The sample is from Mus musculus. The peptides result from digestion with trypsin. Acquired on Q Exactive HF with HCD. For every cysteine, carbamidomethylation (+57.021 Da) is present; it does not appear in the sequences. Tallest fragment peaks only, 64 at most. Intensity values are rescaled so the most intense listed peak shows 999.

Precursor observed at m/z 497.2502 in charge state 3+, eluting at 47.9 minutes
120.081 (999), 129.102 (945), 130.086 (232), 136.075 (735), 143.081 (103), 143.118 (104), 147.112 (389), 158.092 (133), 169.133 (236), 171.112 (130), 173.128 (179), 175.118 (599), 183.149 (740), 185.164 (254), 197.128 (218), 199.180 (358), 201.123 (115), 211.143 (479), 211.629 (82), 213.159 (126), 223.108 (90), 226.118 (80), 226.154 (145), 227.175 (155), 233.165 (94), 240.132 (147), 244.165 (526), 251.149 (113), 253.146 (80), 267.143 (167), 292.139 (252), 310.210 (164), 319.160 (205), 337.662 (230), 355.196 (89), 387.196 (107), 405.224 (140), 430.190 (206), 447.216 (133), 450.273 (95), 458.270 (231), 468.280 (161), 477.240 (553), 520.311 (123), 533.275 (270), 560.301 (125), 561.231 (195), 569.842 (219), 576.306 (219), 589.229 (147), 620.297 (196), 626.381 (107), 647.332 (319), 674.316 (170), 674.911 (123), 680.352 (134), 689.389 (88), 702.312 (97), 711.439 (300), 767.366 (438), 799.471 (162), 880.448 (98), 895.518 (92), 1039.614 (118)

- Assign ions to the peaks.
  y1+ +K at 147.112 | y3+ +GD at 319.160 | y4+ +Q at 447.216 | y5+ +L at 560.301 | y6+ +S at 647.332 | b3+ +PGH at 292.139 | b4+ +L at 405.224 | b5+ +Q at 533.275 | b5++ at 267.143 | b6+ +F at 680.352 | y1-H2O+ at 129.102 | y1-NH3+ at 130.086 | y4-NH3+ at 430.190 | F immonium at 120.081 | Y immonium at 136.075

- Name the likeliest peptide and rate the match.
  PGHLQFYSLQGDK - almost certain

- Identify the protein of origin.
  WD repeat-containing protein 75 (Wdr75, Q3U821), residues 354 to 366.

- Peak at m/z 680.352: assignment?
  The ion at m/z 680.352 is b6+, corresponding to the first 6 residues (PGHLQF), charge 1+.

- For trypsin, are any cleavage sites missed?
  Zero missed sites.

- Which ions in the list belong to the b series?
  b3, b4, b5 and b6.